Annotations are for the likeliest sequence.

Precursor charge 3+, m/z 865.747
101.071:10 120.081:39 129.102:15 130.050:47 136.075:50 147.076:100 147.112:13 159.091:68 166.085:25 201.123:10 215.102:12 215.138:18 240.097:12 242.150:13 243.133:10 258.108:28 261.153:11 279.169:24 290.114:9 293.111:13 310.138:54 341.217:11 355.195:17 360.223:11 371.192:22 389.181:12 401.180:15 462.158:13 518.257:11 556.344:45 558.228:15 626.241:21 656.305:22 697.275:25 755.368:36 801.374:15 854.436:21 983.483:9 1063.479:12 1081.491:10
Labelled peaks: y1 (147.076), y2 (310.138), y6 (626.241), y7 (697.275), b2 (215.102), b3 (401.180), b6 (656.305), b7 (755.368), b8 (854.436), b9 (983.483), y1-NH3 (130.050), y2-NH3 (293.111), TV internal (201.123), LT internal (215.138), PSAV internal (355.195), Imm-Q (101.071), Imm-Y (136.075), Imm-W (159.091)
Peptide call: VDWPSAVVEGGSSGSGLLTVAGDGSYQ
Certainty: 90%
Calculated mass: 2594.2136 Da | Backbone bonds with an ion: 10 of 26 | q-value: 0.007 | Specificity: one end was not made by the enzyme

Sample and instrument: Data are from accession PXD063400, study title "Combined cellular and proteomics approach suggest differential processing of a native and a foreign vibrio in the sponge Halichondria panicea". Sponge cells dissociated in Ca/Mg-free seawater with EDTA, lysed in urea/Triton buffer, SP3 clean-up, reduction/alkylation, trypsin/Lys-C digestion, C18 tip desalting; label-free LC-MS/MS on Q Exactive Plus, data-dependent acquisition. Sample conditions: organism: Halichondria panicea; material: dissociated sponge cells. Digested with trypsin. Acquired on Q Exactive Plus with HCD.